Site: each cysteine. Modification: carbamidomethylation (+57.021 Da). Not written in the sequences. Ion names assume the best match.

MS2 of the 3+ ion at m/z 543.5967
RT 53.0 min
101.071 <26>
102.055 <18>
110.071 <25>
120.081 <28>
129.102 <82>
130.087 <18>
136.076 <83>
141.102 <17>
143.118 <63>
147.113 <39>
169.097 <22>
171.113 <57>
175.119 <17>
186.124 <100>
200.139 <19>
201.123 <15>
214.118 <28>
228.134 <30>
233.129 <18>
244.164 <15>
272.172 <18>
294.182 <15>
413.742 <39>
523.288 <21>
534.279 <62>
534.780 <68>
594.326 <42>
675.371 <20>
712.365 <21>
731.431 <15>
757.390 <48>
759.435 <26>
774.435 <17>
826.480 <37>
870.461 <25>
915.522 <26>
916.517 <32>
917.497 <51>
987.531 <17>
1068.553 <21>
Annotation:
mz,ion
147.113,y1 +K
870.461,y7
1068.553,y9 +PT
534.780,y9²⁺
214.118,b2 +NV
129.102,y1-H2O
130.087,y1-NH3
186.124,a2
101.071,imm. Q
102.055,imm. E
110.071,imm. H
Ranked matches:
- NVEM[Oxidation]APTEVVQMHK [good, 90%]
Modified residues: oxidation on M4 | Formula: C68H113N19O23S2 | Calculated monoisotopic mass: 1627.7698 Da | Mass error: -0.9 ppm | Cleavages seen: 4 of 13 | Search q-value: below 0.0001 | Observed mass: 1627.768 Da | Order not shown by the fragments: N1-V2, E3-A5, P6-T7, E8-H13

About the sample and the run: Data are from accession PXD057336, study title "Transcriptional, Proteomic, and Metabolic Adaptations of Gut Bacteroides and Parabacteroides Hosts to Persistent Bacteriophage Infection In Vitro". Enzyme used for proteolysis: trypsin. Fragmentation by HCD; spectra measured on Orbitrap Exploris 480.